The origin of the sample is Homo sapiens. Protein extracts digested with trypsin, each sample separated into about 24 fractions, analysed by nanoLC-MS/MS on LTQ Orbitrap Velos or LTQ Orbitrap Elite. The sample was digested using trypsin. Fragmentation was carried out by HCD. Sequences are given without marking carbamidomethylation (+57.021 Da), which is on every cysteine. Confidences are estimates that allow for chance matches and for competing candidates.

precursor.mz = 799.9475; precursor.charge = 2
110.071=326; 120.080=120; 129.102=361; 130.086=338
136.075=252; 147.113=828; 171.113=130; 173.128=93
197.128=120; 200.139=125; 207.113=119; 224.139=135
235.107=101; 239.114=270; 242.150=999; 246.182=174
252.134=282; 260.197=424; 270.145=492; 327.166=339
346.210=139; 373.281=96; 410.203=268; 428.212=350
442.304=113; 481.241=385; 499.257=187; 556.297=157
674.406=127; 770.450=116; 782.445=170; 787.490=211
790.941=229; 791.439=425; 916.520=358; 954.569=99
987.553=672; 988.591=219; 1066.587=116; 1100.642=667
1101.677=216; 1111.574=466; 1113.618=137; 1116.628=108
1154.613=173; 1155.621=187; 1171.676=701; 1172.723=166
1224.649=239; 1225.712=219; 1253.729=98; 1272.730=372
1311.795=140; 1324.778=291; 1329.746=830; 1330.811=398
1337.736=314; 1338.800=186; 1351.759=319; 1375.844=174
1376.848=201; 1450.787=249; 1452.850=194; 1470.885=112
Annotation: 147.113 y1, 346.210 y3, 674.406 y6, 787.490 y7, 916.520 y8, 987.553 y9, 1100.642 y10, 1171.676 y11, 1272.730 y12, 1329.746 y13, 270.145 b2, 327.166 b3, 428.212 b4, 499.257 b5, 129.102 y1-H2O, 130.086 y1-NH3, 770.450 y7-NH3, 252.134 b2-H2O, 410.203 b4-H2O, 481.241 b5-H2O, 242.150 a2, 790.941 precursor-H2O^2, 791.439 precursor-NH3^2, 171.113 internal LG
Interpretation: [+42.0106]-NLGTALAELRTAAQK
Estimated confidence: confident, 98%
Molecular formula: C68H119N21O23 | Calculated monoisotopic mass: 1597.8788 Da | Mass error: +1.0 ppm | Explained intensity: 56% | Cleavages seen: 10 of 14 | Taxon: Homo sapiens | Order not fixed by the main ion series: N1-L2, R10-A12, A13-Q14